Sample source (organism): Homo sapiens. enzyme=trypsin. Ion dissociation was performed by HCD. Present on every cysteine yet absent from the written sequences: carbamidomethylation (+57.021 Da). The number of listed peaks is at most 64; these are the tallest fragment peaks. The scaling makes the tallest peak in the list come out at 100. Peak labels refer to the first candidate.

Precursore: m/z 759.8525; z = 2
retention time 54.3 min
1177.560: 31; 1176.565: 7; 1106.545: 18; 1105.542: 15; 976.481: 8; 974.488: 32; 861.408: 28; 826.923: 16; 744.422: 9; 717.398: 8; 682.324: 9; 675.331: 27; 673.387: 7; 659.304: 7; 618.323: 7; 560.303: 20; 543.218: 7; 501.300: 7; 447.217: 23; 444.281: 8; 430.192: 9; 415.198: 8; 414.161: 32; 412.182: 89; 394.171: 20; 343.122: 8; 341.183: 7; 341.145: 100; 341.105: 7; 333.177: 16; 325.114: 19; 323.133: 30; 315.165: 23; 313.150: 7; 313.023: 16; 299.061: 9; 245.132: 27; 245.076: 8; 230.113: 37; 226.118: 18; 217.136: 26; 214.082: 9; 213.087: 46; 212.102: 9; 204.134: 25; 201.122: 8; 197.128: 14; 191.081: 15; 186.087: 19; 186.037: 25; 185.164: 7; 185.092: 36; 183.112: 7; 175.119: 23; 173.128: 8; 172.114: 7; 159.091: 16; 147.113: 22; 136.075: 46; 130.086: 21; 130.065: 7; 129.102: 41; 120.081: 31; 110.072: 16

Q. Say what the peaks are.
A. 147.11 [y1 +K], 204.13 [y2 +G], 333.18 [y3 +E], 447.22 [y4 +N], 560.30 [y5 +L], 675.33 [y6 +D], 861.41 [y7 +W], 974.49 [y8 +L], 1105.54 [y9 +M], 1176.57 [y10 +A], 343.12 [b3 +[Acetyl]-DGQ], 414.16 [b4 +A], 129.10 [y1-H2O], 130.09 [y1-NH3], 315.17 [y3-H2O], 430.19 [y4-NH3], 325.11 [b3-H2O], 415.20 [int. LWD], 159.09 [imm W], 1106.55 [y9 iso1]

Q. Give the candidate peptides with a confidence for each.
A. [Acetyl]-DGQAMLWDLNEGK - 90%